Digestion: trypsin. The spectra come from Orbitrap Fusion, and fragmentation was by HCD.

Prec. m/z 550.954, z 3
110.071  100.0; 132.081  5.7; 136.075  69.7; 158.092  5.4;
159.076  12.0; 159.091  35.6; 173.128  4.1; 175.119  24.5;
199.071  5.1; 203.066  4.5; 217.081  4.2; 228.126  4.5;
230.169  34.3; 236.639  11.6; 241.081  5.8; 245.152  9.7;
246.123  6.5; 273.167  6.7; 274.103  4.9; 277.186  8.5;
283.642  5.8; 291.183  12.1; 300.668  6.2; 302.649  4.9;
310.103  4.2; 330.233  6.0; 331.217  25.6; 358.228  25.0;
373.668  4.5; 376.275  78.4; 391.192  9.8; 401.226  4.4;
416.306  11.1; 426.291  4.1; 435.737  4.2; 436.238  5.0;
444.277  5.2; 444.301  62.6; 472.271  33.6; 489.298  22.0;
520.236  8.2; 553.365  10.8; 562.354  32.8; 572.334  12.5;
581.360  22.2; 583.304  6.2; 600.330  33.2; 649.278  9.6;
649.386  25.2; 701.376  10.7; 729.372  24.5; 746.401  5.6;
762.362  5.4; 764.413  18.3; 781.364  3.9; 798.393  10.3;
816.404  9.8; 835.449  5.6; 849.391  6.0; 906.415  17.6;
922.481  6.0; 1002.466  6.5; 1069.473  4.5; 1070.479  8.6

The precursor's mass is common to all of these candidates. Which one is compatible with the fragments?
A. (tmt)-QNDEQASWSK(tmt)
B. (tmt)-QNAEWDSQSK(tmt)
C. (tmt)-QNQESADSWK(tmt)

C
Tally of matched b and y ions: 5 for A, 3 for B and 12 for C.

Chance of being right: 99%
Matched peaks:
ion	m/z
imm(W)	159.091
tag ion	230.169
y2-NH3^2	273.167
int(SAD)	274.103
a1	330.233
b1	358.228
y1	376.275
a2	444.277
b2	472.271
y2	562.354
a3	572.334
b3-NH3	583.304
b3	600.330
y3	649.386
a4	701.376
b4	729.372
y4-H2O	746.401
y4	764.413
b5-H2O	798.393
b5	816.404
y5	835.449
y6	922.481
b7	1002.466